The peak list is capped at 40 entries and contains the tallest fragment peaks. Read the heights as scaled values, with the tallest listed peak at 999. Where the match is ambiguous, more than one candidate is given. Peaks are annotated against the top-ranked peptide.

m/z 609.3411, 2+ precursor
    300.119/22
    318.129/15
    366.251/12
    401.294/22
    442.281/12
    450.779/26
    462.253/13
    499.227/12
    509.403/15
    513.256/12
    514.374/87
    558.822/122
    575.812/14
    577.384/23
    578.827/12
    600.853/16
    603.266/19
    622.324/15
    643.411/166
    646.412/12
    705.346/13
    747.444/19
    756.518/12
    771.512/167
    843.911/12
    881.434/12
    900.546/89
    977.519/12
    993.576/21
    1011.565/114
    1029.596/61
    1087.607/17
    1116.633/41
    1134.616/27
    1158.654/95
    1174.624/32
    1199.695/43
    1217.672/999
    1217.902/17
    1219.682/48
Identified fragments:
401.294	y3
514.374	y4
643.411	y5
771.512	y6
900.546	y7
450.779	y7²⁺
1029.596	y8
1116.633	y9
558.822	y9²⁺
318.129	b3
1011.565	y8-H2O
300.119	b3-H2O
1217.672	parent
Assignment: TSEEKEILIR 99%
Modified residues: none
Calculated monoisotopic mass: 1216.6663 Da
Precursor error: +1.1 ppm
Explained intensity: 77%
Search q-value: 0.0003
Order not shown by the fragments: L8-R10

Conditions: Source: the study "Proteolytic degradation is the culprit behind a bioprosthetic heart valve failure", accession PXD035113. The analysed material came from Homo sapiens. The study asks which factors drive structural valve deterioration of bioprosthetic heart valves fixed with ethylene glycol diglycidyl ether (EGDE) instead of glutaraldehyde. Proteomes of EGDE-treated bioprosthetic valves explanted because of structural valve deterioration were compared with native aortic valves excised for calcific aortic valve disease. Proteolysis: trypsin. Data acquired on maXis.